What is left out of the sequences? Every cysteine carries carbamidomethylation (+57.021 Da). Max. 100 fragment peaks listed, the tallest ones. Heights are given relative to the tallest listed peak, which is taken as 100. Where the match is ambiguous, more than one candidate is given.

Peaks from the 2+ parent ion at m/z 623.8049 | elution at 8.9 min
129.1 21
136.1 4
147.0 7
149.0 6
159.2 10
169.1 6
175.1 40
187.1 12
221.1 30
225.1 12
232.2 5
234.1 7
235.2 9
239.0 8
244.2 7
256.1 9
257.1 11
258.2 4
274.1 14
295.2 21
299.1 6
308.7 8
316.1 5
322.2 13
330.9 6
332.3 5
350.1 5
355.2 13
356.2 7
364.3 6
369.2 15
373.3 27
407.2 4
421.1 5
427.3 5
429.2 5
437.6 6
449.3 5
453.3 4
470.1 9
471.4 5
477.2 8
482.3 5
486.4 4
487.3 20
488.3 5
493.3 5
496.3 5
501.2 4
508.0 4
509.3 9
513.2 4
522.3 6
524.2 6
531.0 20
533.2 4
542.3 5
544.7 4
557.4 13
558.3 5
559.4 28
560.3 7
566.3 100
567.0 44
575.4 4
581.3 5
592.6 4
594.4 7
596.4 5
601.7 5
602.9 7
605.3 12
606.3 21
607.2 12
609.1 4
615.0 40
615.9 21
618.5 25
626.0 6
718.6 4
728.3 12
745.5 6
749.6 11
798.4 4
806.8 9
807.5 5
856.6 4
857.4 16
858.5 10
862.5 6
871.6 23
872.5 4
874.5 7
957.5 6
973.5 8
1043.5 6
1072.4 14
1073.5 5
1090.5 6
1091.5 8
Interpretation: DASVEEEGVRR - confident
Formula: C49H83N17O21
Explained intensity: 40%
Protein: Cystatin-C (CST3, P01034)
Position in protein: 41-51
Protein's organism: Homo sapiens
Precursor neutral mass: 1245.595 Da
Specificity: one end was not made by the enzyme
Order taken from the database: G8-R10
Assignments: a2+ (159.2); b2-H2O+ (169.1); y1+ (175.1); b2+ (187.1); b3-H2O+ (256.1); b3-NH3+ (257.1); b3+ (274.1); y5++ (308.7); b4-H2O+ (355.2); b4+ or y6++ (373.3); y4+ (487.3); y4+ 13C (488.3); y9++ (531.0); y10-H2O++ (557.4); y10++ (566.3); precursor-H2O++ (615.0); y6-NH3+ (728.3); y6+ (745.5); y7-NH3+ (857.4); y7-NH3+ 13C (858.5); y7+ (874.5); y8+ (973.5); y9-NH3+ (1043.5); b10+ (1072.4); b10+ 13C (1073.5)

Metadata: In terms of species, the sample is from Homo sapiens. Enzyme: trypsin. The measurements used Orbitrap Fusion Lumos as the mass spectrometer and HCD for fragmentation. Fragment masses are of low resolution, good to about 0.5 m/z.